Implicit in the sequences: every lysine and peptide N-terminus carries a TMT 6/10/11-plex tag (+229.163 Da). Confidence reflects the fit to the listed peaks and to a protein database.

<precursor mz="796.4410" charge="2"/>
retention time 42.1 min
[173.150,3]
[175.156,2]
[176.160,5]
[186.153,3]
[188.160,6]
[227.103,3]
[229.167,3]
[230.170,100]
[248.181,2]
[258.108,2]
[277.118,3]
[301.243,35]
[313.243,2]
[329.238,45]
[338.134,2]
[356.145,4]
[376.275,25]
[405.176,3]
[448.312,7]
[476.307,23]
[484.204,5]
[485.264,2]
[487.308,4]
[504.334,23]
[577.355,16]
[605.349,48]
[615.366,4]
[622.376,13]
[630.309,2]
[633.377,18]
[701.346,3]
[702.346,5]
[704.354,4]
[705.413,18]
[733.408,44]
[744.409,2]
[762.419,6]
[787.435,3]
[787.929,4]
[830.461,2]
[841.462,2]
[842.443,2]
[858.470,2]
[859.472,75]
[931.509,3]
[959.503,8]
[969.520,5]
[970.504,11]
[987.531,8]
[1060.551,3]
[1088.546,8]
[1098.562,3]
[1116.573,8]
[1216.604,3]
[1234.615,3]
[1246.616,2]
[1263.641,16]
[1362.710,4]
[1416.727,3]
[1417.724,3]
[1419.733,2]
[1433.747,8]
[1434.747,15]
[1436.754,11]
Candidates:
- VFEQPEEQK (prob. 0.99)
PTMs: only the fixed ones | Mass error: +1.0 ppm | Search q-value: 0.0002 | Protein: Glycerate kinase (Glyctk, Q9VQC4) | Position in protein: 260-268 | Species: Drosophila melanogaster
Peak identities: [(227.103, "internal PE"), (230.170, "intact tag"), (258.108, "internal EQ"), (277.118, "internal FE"), (301.243, "a1"), (329.238, "b1"), (338.134, "internal PEE-H2O"), (356.145, "internal PEE"), (376.275, "y1"), (405.176, "internal FEQ"), (448.312, "a2"), (476.307, "b2"), (484.204, "internal EQPE"), (485.264, "y6-H2O^2+"), (487.308, "y2-NH3"), (504.334, "y2"), (577.355, "a3"), (605.349, "b3"), (615.366, "y3-H2O"), (633.377, "y3"), (705.413, "a4"), (733.408, "b4"), (744.409, "y4-H2O"), (762.419, "y4"), (787.435, "parent-H2O^2+"), (787.929, "parent-NH3^2+"), (830.461, "b5"), (841.462, "y5-H2O"), (842.443, "y5-NH3"), (859.472, "y5"), (931.509, "a6"), (959.503, "b6"), (969.520, "y6-H2O"), (970.504, "y6-NH3"), (987.531, "y6"), (1060.551, "a7"), (1088.546, "b7"), (1098.562, "y7-H2O"), (1116.573, "y7"), (1216.604, "b8"), (1246.616, "y8-NH3"), (1263.641, "y8")]

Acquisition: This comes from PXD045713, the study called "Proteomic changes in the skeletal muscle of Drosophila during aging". The sample was sourced from Drosophila melanogaster. The digesting enzyme was trypsin. The peptide ions were fragmented by HCD; the mass spectrometer was Orbitrap Fusion.